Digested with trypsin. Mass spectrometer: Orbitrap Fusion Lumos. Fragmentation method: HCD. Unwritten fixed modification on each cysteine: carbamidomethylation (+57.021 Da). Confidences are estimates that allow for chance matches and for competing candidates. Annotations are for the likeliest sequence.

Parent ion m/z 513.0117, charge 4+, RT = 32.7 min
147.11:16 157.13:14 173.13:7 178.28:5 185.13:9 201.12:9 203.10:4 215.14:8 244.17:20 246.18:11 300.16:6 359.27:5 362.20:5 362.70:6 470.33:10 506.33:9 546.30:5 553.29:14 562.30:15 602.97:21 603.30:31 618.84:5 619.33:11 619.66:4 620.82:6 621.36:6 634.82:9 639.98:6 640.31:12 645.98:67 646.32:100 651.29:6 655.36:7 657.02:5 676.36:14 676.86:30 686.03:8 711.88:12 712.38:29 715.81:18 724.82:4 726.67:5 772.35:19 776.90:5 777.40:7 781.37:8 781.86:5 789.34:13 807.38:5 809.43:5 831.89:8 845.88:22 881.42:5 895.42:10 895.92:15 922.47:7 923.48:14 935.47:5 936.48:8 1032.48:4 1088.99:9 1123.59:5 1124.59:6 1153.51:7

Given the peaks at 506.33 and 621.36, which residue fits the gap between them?
Between the peaks lies a gap of 115.03, matching aspartate (D), for which the residue mass is 115.03.

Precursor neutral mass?
It is 2048.018 Da, since (m/z − 1.00728) × 4 gives that value.

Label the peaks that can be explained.
147.11 is y1 +K, 246.18 is y2 +V, 359.27 is y3 +L, 506.33 is y4 +F, 621.36 is y5 +D, 602.97 is y14(3+), 645.98 is y15(3+) +E, 553.29 is b9(2+), 634.82 is b10(2+) +Y, 772.35 is b12(2+) +CD, 845.88 is b13(2+) +F, 215.14 is a2, 603.30 is y14(3+)+i, 646.32 is y15(3+)+i

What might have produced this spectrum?
1) IETRGTRYQYCDFLVK | 0.99

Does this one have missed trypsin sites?
Uncut after R4 and R7; total 2.

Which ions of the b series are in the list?
b9, b10, b12 and b13.

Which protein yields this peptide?
Mediator of RNA polymerase II transcription subunit 20 (MED20, Q9H944, Homo sapiens), residues 110 to 125; the same sequence is also encoded elsewhere (other genes: 2).